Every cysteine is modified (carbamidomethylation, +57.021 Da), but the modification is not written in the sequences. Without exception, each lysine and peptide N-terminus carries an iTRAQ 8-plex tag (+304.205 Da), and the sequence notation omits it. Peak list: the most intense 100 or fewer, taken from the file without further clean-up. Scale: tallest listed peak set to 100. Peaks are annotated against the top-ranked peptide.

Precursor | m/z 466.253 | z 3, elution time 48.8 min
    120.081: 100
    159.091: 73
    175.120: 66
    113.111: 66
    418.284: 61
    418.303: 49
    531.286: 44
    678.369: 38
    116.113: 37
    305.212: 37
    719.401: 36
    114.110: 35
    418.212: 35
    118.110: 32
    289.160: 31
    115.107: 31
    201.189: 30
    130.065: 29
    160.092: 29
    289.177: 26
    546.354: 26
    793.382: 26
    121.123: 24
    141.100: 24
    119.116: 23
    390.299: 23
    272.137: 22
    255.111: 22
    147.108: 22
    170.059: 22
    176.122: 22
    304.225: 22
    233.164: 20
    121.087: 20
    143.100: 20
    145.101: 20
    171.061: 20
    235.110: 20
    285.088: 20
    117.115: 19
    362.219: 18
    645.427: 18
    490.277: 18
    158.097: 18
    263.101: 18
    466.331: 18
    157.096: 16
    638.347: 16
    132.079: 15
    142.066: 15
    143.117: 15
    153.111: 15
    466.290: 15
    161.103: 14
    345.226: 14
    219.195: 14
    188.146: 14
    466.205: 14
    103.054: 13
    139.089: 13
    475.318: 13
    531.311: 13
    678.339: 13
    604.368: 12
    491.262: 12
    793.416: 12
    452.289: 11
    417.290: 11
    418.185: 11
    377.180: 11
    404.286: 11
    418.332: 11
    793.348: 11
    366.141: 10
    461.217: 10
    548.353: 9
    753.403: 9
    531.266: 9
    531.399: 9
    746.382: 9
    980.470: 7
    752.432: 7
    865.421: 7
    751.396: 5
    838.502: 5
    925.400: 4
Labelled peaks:
y(1)+ +R	175.120
y(2)+ +N	289.160
y(3)+ +E	418.212
y(4)+ +I	531.286
y(5)+ +F	678.369
y(6)+ +D	793.382
b(1)+ +L	418.303
b(2)+ +W	604.368
b(3)+ +D	719.401
y(2)-NH3+	272.137
a(1)+	390.299
imm. W	159.091
intact tag	305.212
reporter ion	113.111
reporter ion	114.110
reporter ion	115.107
reporter ion	116.113
reporter ion	117.115
reporter ion	118.110
reporter ion	119.116
reporter ion	121.123
y(1)+ iso1	176.122
Rank 1: LWDFIENR [99%]
Mods: only the fixed ones; Calculated mass: 1395.7454 Da; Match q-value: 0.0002; Protein: E3 ubiquitin-protein ligase makorin-2 (Mkrn2, Q9ERV1); Position in protein: 378-385; Organism: Mus musculus

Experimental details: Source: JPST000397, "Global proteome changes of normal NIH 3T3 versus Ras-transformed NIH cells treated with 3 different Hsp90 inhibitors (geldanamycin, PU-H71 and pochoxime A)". The sample was taken from Mus musculus. Recorded for this sample: material: cultured fibroblast cells; time: 24 h treatment; medium: DMEM with 10% fetal bovine serum; mixed in run: normal NIH-3T3 and Ras-transformed NIH-3T3 cells treated with vehicle (DMSO), geldanamycin, PU-H71 or pochoxime A. Proteolysis was carried out with trypsin. What were the spectra measured on? TripleTOF 5600.